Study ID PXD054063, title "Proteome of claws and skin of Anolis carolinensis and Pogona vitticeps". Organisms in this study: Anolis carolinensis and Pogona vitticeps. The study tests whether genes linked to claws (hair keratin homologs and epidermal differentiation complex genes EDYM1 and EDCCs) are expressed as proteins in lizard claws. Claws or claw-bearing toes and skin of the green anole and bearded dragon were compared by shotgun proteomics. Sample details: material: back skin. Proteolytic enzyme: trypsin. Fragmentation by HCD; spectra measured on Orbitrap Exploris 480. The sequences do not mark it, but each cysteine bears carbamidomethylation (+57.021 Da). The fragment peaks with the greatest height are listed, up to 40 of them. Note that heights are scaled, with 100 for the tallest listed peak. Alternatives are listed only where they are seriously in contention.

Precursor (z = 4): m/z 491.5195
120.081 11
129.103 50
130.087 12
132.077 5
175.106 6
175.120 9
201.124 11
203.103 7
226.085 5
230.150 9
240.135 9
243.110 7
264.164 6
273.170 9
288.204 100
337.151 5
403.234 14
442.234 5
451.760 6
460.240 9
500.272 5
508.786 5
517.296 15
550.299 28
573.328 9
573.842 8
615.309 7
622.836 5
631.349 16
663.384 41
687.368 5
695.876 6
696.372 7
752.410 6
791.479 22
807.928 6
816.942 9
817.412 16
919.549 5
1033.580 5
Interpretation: TTKELEDLNQKLFDLR
Assignment confidence: almost certain, 99%
Modifications: none
Monoisotopic mass: 1962.0422 Da
Mass error: +3.4 ppm
Cleavages seen: 14 of 15
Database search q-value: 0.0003
Source protein: Troponin I, fast skeletal muscle (TNNI2, A0ABM5F8N1)
Precursor neutral mass: 1962.049 Da
Order taken from the database: none
Annotated peaks:
175.120,y1
288.204,y2
403.234,y3
550.299,y4
663.384,y5
791.479,y6
919.549,y7
1033.580,y8
517.296,y8 2+
573.842,y9 2+
631.349,y10 2+
695.876,y11 2+
752.410,y12 2+
816.942,y13 2+
203.103,b2
460.240,b4
573.328,b5
451.760,y7-NH3 2+
508.786,y8-NH3 2+
622.836,y10-NH3 2+
687.368,y11-NH3 2+
807.928,y13-H2O 2+
442.234,b4-H2O
175.106,a2
230.150,internal TK
243.110,internal NQ
500.272,internal KELE
120.081,imm(F)
696.372,y11 2+ M+1